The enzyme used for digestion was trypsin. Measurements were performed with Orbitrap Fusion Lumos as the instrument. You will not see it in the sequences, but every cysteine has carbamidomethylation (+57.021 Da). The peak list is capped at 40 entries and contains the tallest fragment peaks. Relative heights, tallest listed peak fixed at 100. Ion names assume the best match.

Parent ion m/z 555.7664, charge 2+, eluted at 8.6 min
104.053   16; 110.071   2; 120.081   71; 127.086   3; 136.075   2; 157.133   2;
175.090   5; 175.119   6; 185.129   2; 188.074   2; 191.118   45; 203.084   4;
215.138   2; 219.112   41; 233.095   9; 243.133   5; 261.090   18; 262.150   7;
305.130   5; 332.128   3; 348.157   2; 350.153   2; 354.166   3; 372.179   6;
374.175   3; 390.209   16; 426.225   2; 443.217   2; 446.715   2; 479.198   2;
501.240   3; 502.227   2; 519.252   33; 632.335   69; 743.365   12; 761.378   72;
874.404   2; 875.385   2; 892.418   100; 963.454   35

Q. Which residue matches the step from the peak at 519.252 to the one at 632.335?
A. The observed gap, 113.083, agrees with the residue mass of leucine or isoleucine (L/I), 113.084.

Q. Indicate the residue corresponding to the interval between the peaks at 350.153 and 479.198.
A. Between the peaks lies a gap of 129.045, matching glutamate (E), for which the residue mass is 129.043.

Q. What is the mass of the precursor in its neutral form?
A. A neutral mass of 1109.518 Da follows from (m/z − 1.00728) × 2.

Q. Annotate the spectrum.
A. y1 (175.119), y2 (262.150), y3 (390.209), y4 (519.252), y5 (632.335), y6 (761.378), y7 (892.418), y7^2 (446.715), y8 (963.454), b2 (219.112), b3 (350.153), b4 (479.198), y4-H2O (501.240), y4-NH3 (502.227), y6-H2O (743.365), y7-H2O (874.404), y7-NH3 (875.385), a2 (191.118), internal-AM-CO (175.090), internal-AM (203.084), internal-EL-CO (215.138), internal-ME-CO (233.095), internal-EL (243.133), internal-ME (261.090), internal-AME (332.128), internal-ELE-H2O (354.166), internal-ELE (372.179), internal-MEL (374.175), Imm-M (104.053), Imm-F (120.081)

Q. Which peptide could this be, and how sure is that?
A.
1. FAMELEQSR - confident, 99%